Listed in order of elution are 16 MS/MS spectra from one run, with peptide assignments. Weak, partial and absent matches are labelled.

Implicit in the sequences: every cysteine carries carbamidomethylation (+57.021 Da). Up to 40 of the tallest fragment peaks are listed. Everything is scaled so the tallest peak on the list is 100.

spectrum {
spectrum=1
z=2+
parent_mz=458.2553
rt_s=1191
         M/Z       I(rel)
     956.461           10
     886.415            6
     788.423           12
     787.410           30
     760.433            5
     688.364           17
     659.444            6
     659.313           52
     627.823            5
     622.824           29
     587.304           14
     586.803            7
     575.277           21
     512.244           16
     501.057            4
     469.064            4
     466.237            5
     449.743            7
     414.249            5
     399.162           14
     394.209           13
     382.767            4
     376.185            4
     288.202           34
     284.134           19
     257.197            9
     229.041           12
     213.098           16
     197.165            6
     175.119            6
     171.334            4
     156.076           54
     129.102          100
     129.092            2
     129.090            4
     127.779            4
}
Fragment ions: 156.076 [y1+] | 213.098 [y2+] | 257.197 [b2+] | 284.134 [y3+] | 376.185 [FLD internal] | 394.209 [y7++] | 399.162 [y4+] | 449.743 [p-NH3++] | 512.244 [y5+] | 659.313 [y6+] | 760.433 [b7+] | 787.410 [y7+]
Top hit: KKFLDAGH (confidence 0.99)
Calculated monoisotopic mass: 914.4974 Da; Backbone bonds with an ion: 7 of 7; Source protein: Protein disulfide-isomerase A3 (PDIA3, P30101)

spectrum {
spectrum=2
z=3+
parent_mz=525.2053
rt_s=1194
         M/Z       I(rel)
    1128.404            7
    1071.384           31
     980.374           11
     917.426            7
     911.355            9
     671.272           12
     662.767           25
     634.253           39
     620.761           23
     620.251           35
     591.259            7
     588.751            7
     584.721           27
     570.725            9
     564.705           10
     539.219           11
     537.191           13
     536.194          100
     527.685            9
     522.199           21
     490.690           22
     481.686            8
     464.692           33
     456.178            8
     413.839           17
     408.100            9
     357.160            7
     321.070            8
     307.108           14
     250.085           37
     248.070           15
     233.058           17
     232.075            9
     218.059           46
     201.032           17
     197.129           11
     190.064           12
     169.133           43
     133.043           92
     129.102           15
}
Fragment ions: 129.102 [b2++] | 133.043 [imm. C(cam)] | 232.075 [y2-H2O+] | 250.085 [y2+] | 307.108 [y3+] | 357.160 [CPV internal] | 408.100 [SCC internal] | 456.178 [b7++] | 527.685 [b8-NH3++] | 536.194 [b8++] | 584.721 [b9++] | 634.253 [b10++] | 662.767 [b11++] | 911.355 [b7+] | 1071.384 [b8+]
Top hit: KKSCCSCCPVGCA (confidence 0.99)
Calculated monoisotopic mass: 1572.5975 Da; Backbone bonds with an ion: 6 of 12

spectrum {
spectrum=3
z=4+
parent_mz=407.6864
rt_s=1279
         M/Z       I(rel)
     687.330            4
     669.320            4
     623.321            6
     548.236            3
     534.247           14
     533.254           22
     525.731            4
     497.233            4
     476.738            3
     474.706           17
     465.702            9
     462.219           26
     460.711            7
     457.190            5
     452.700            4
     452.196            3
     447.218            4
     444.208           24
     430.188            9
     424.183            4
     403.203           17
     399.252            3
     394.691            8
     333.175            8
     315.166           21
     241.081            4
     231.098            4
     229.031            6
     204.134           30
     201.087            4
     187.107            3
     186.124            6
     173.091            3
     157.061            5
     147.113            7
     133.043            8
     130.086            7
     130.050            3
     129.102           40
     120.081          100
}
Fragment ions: 120.081 [imm. F] | 129.102 [y1-H2O+] | 130.086 [y1-NH3+] | 133.043 [imm. C(cam)] | 147.113 [y1+] | 173.091 [AE-CO internal] | 186.124 [y2-H2O+] | 187.107 [y2-NH3+] | 201.087 [AE internal] | 204.134 [y2+] | 231.098 [ET internal] | 315.166 [b3+] | 333.175 [y3+] | 394.691 [b7++] | 430.188 [b4+] | 444.208 [y4-H2O+] | 462.219 [y4+] | 465.702 [b8-H2O++] | 474.706 [b8++] | 533.254 [y5+] | 548.236 [b9++] | 669.320 [b6-H2O+] | 687.330 [b6+]
Top hit: KADDKETCFAEEGK (confidence 0.99)
Calculated monoisotopic mass: 1626.7196 Da; Backbone bonds with an ion: 10 of 13; Source protein: Albumin (ALB, P02768)

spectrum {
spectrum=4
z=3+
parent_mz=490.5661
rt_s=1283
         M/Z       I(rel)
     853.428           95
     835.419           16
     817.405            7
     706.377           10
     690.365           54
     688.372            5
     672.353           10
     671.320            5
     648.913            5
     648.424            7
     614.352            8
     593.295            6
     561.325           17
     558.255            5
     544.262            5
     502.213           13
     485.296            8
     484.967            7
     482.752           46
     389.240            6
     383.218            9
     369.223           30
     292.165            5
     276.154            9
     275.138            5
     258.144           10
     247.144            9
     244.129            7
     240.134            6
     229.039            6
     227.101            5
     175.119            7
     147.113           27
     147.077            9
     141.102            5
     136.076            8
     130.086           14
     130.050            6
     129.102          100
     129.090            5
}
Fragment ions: 175.119 [y1+] | 240.134 [b2-H2O+] | 258.144 [b2+] | 369.223 [y3+] | 502.213 [b4+] | 853.428 [y9-H2O+]
Top hit: KEEDPATGTGDPPR (confidence 0.90)
Calculated monoisotopic mass: 1468.6794 Da; Backbone bonds with an ion: 4 of 13; Source protein: Ubiquitin carboxyl-terminal hydrolase 5 (USP5, P45974)

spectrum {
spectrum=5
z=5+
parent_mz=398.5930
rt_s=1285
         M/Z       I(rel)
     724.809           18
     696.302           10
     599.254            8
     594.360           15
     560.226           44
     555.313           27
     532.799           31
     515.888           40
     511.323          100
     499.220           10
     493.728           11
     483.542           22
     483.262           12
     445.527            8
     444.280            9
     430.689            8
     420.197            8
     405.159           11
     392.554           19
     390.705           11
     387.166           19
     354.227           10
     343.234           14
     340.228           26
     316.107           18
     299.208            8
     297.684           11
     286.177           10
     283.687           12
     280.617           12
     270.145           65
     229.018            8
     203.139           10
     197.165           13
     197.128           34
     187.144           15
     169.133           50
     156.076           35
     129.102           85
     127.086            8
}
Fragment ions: 156.076 [y1+] | 280.617 [y4++] | 316.107 [y2+] | 343.234 [b3+] | 405.159 [PFC internal] | 420.197 [PGGHA internal] | 430.689 [y7++] | 444.280 [b4+] | 445.527 [y11+++] | 483.542 [y13+++] | 499.220 [y8++] | 515.888 [y14+++] | 560.226 [y4+] | 599.254 [y10++] | 696.302 [y12++] | 724.809 [y13++]
Top hit: KTLTPGGHAEHDGKPFCH (confidence 0.99)
Calculated monoisotopic mass: 1987.9323 Da; Backbone bonds with an ion: 11 of 17; Source protein: Cysteine-rich protein 2 (CRIP2, P52943)

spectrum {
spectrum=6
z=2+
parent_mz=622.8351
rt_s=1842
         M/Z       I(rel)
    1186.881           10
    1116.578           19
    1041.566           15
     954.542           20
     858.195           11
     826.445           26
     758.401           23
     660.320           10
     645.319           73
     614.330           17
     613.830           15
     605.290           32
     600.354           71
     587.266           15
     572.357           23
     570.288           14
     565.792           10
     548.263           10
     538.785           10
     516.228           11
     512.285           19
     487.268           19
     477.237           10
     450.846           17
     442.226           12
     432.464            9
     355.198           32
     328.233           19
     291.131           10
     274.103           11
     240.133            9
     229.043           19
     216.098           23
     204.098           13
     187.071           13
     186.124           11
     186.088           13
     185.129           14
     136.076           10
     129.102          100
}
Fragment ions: 186.088 [y2-H2O+] | 186.124 [b2+] | 187.071 [y2-NH3+] | 204.098 [y2+] | 216.098 [SQ internal] | 274.103 [y3-NH3+] | 291.131 [y3+] | 355.198 [PEK internal] | 442.226 [PEKS internal] | 487.268 [b5+] | 512.285 [b10-H2O++] | 548.263 [y5+] | 570.288 [PEKSQ internal] | 572.357 [a6+] | 600.354 [b6+] | 613.830 [p-H2O++] | 614.330 [p-NH3++] | 645.319 [y6+] | 758.401 [y7+] | 826.445 [b8+] | 954.542 [b9+] | 1041.566 [b10+] | 1116.578 [y11+]
Top hit: KGGIMLPEKSQG (confidence 0.99)
Calculated monoisotopic mass: 1243.6595 Da; Backbone bonds with an ion: 8 of 11; Source protein: 10 kDa heat shock protein, mitochondrial (HSPE1, P61604)

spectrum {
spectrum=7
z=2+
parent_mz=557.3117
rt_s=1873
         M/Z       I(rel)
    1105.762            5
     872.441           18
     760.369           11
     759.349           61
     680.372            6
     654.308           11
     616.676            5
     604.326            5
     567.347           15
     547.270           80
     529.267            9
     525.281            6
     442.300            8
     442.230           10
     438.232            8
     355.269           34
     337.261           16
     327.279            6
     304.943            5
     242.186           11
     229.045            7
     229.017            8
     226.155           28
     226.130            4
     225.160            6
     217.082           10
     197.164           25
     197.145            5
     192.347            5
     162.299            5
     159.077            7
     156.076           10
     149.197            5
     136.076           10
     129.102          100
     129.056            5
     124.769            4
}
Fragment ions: 217.082 [y2-H2O+] | 225.160 [b2-NH3+] | 226.155 [PK internal] | 242.186 [b2+] | 337.261 [b3-H2O+] | 355.269 [b3+] | 438.232 [PDPK internal] | 442.230 [PKSE internal] | 547.270 [y5+] | 567.347 [b5+] | 654.308 [PDPKSE internal] | 759.349 [y7+] | 872.441 [y8+]
Top hit: KLIPDPKSES (confidence 0.90)
Calculated monoisotopic mass: 1112.6077 Da; Backbone bonds with an ion: 3 of 9; Source protein: Protein kinase C beta type (PRKCB, P05771)

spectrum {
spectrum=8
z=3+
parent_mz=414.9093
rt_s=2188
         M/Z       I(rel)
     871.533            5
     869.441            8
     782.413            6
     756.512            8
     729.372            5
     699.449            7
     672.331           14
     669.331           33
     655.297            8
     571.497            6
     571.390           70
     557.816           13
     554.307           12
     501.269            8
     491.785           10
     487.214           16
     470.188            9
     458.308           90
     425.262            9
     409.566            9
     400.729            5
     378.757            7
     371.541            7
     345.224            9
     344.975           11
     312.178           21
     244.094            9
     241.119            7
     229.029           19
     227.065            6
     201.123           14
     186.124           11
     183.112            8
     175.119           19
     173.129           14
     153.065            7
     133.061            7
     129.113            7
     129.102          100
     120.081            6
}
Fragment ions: 129.113 [imm. R] | 378.757 [y7++] | 458.308 [y4+] | 470.188 [b4-NH3+] | 487.214 [b4+] | 491.785 [y9-NH3++] | 557.816 [y10++] | 571.390 [y5+] | 655.297 [b6-NH3+] | 672.331 [b6+] | 756.512 [y7+] | 871.533 [y8+]
Top hit: KDQDGKIGLRL (confidence 0.99)
Calculated monoisotopic mass: 1241.7092 Da; Backbone bonds with an ion: 5 of 10; Source protein: Syntenin-1 (SDCBP, O00560)
Probable second peptide in the scan: KEVSM[+15.9949]DDHKLSLDELHR/5 at m/z 414.41, with 175.119 [y1+] | 312.178 [y2+] | 425.262 [y3+] | 554.307 [y4+] | 669.331 [y5+] | 782.413 [y6+] | 869.441 [y7+]

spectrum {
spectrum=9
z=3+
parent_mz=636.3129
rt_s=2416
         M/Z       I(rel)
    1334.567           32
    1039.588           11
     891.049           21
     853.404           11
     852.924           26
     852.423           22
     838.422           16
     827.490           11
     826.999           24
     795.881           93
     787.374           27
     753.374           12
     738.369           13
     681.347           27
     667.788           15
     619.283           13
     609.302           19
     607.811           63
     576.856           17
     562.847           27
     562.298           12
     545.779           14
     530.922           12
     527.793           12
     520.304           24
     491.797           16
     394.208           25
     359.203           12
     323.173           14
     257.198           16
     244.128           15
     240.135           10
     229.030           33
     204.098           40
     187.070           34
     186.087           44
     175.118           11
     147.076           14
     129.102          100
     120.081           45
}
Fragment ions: 120.081 [imm. F] | 129.102 [b2++] | 186.087 [y2-H2O+] | 187.070 [y2-NH3+] | 204.098 [y2+] | 257.198 [b2+] | 527.793 [b9++] | 607.811 [b10++] | 681.347 [b11++] | 738.369 [b12++] | 787.374 [b13-NH3++] | 795.881 [b13++] | 852.423 [b14++] | 852.924 [b14++ isotope]
Top hit: KKPVRVCDACFNDLQG (confidence 0.90)
Calculated monoisotopic mass: 1905.9189 Da; Backbone bonds with an ion: 7 of 15; Source protein: Early endosome antigen 1 (EEA1, Q15075)

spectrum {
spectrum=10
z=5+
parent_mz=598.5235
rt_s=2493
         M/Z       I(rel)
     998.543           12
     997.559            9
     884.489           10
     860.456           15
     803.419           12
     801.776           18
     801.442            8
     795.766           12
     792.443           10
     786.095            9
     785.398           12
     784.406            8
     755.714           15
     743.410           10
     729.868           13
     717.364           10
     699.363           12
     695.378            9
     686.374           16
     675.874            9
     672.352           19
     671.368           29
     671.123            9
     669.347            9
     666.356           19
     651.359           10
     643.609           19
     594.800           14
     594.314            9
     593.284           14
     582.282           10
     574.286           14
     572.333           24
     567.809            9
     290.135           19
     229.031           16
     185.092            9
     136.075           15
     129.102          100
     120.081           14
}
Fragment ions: 290.135 [y3+] | 572.333 [b6+] | 669.347 [b7-NH3+] | 686.374 [b7+] | 801.442 [b23+++] | 801.776 [b23+++ isotope] | 884.489 [b9+] | 997.559 [b10+]
Top hit: KVTSVGNPTIKPHSVPSHTLPSHPVTPSS (confidence 0.60)

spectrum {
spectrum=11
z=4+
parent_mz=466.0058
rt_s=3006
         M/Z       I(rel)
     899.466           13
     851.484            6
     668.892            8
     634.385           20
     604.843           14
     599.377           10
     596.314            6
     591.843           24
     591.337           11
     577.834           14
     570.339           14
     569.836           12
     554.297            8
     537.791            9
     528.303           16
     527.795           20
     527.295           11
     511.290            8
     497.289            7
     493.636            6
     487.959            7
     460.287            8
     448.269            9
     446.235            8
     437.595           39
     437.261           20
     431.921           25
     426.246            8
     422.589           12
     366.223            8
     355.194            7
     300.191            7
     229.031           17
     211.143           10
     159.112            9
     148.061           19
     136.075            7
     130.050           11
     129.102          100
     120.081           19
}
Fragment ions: 129.102 [b2++] | 300.191 [y5++] | 596.314 [b11++] | 599.377 [y5+]
Top hit: KKGADGVM[+15.9949]RTMAPEKLL (confidence 0.35); else KKGADGVMRTM[+15.9949]APEKLL (confidence 0.25)
Localization is not certain.

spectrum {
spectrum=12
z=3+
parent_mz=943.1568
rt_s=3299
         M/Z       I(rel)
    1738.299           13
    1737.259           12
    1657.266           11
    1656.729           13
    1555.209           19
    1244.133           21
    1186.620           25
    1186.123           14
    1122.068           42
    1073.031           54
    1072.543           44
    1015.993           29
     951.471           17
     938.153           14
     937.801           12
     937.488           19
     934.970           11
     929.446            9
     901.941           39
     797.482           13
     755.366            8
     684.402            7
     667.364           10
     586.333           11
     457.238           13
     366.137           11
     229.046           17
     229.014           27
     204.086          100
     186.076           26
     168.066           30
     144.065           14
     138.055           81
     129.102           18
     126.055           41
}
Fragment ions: 457.238 [b4+] | 684.402 [b6+] | 797.482 [b7+] | 901.941 [y15++] | 937.488 [p-NH3+++] | 951.471 [y16++] | 1015.993 [y17++] | 1072.543 [y18++] | 1122.068 [y19++] | 1186.123 [y20++] | 1186.620 [y20++ isotope]
Top hit: KNVDKVLEVPPVVYSRQEQEEEGR (confidence 0.90)
Calculated monoisotopic mass: 2826.4512 Da; Backbone bonds with an ion: 6 of 23; Source protein: Cytosolic acyl coenzyme A thioester hydrolase (ACOT7, O00154)

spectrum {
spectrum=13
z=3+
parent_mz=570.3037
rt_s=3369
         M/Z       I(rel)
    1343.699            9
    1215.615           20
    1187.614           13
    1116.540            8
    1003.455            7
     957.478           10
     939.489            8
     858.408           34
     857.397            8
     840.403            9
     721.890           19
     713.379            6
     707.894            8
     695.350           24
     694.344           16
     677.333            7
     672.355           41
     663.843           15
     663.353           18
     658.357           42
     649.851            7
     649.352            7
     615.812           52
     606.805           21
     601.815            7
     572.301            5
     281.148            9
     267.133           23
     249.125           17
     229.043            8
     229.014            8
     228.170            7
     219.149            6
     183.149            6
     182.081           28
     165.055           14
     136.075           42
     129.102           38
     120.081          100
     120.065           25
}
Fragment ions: 120.065 [y1+] | 120.081 [imm. F] | 228.170 [b2+] | 249.125 [y2-H2O+] | 267.133 [y2+] | 572.301 [b10++] | 606.805 [b11-H2O++] | 615.812 [b11++] | 663.353 [b12-H2O++] | 663.843 [b12-NH3++] | 672.355 [b12++] | 713.379 [b13-NH3++] | 721.890 [b13++] | 1187.614 [y11-H2O+] | 1343.699 [b12+]
Top hit: KVFEGNRPTNSIVFT (confidence 0.90)
Calculated monoisotopic mass: 1707.8944 Da; Backbone bonds with an ion: 6 of 14; Source protein: Glucose-6-phosphate isomerase (GPI, P06744)

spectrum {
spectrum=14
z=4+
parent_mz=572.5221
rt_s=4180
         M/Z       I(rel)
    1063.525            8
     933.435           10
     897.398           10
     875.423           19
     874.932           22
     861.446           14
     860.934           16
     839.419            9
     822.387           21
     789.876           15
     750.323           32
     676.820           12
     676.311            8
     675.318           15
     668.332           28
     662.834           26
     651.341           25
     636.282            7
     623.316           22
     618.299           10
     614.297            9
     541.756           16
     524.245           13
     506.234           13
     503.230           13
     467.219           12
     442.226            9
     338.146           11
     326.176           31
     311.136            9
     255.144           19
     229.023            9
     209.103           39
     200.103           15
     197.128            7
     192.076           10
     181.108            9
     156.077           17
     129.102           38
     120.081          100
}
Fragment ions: 120.081 [imm. F] | 156.077 [y1+] | 200.103 [QA internal] | 338.146 [b6-H2O++] | 467.219 [y8-NH3++] | 503.230 [y4-H2O+] | 618.299 [y5+] | 623.316 [y11-NH3++] | 636.282 [b5+] | 668.332 [b18+++] | 675.318 [y6+] | 750.323 [b7+] | 822.387 [y7+] | 875.423 [b16-NH3++] | 897.398 [b8+] | 933.435 [y8-NH3+] | 1063.525 [y9+]
Top hit: KACEFGGFQAQIQFGPHVEH (confidence 0.90)
Calculated monoisotopic mass: 2286.0640 Da; Backbone bonds with an ion: 9 of 19; Source protein: Talin-2 (TLN2, Q9Y4G6)

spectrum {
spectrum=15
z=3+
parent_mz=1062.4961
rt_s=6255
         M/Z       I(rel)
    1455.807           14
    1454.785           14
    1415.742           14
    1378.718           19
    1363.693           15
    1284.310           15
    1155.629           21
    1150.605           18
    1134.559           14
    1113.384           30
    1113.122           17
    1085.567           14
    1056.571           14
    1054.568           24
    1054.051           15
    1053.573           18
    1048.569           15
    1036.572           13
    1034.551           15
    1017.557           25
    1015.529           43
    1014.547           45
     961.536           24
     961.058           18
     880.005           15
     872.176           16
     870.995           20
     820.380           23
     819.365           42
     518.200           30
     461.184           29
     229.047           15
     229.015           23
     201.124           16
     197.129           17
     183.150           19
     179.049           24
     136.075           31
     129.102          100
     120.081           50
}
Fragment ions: 179.049 [y1+] | 461.184 [y5+] | 518.200 [y6+]
Top hit: KVDLAQRLQEALDAEMLEDEAGGGGAGPGGAC (confidence 0.60)

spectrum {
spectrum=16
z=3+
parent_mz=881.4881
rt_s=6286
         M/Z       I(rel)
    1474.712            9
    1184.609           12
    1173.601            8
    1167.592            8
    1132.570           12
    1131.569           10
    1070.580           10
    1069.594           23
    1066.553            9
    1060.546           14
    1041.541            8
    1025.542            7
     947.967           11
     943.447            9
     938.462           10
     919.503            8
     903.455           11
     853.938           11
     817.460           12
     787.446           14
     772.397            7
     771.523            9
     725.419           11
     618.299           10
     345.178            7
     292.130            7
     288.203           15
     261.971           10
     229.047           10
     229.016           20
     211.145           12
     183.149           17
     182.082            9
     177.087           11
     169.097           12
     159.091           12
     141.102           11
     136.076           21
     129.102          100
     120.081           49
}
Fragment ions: 120.081 [imm. F] | 177.087 [y2+] | 345.178 [y4+] | 771.523 [b7+] | 787.446 [b14++] | 1069.594 [y11+] | 1167.592 [y12-NH3+] | 1184.609 [y12+]
Top hit: KLFGLLVKDIEAMDPSILKGEPATG (confidence 0.60)

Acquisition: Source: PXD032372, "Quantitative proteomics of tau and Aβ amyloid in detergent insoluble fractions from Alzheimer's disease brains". Sample: Homo sapiens. Proteolysis: Lys-N. The peptide ions were fragmented by HCD; the mass spectrometer was Orbitrap Eclipse.